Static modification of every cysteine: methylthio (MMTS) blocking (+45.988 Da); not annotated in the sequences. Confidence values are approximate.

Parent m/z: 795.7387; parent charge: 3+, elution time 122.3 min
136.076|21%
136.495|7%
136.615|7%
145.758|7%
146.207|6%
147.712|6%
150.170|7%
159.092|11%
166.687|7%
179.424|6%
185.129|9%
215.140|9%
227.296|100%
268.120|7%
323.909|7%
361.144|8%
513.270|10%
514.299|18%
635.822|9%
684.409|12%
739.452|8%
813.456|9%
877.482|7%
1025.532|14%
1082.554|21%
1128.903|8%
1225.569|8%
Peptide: ELVWDPIISSYGPDEGLPELR (confidence 90%)
PTMs: none
Calculated mass: 2384.1900 Da
Matched intensity: 36%
Backbone bonds with an ion: 5 of 20
Precursor neutral mass: 2384.194 Da
Order not shown by the fragments: E1-Y11, P13-D14, G16-L17, P18-R21
Peak annotations:
m/z 136.076: Imm-Y
m/z 159.092: Imm-W
m/z 215.140: a2
m/z 513.270: y9^2+
m/z 514.299: y4
m/z 684.409: y6
m/z 813.456: y7
m/z 1025.532: y9
m/z 1082.554: y10

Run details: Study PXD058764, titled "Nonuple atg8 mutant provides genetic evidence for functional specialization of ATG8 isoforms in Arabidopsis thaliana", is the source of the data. The specimen is from Arabidopsis thaliana. The study tests whether the nine ATG8 isoforms of Arabidopsis thaliana have specialised functions, using a nonuple atg8 mutant complemented with single isoforms. Proximity labelling proteomics (TurboID fused to ATG8A or ATG8H, with TurboID alone as control) in seedlings under nitrogen starvation or control medium identifies isoform-specific interactors. The peptides come from proteins digested with trypsin. Spectra were acquired by HCD fragmentation; the instrument was Orbitrap Exploris 480.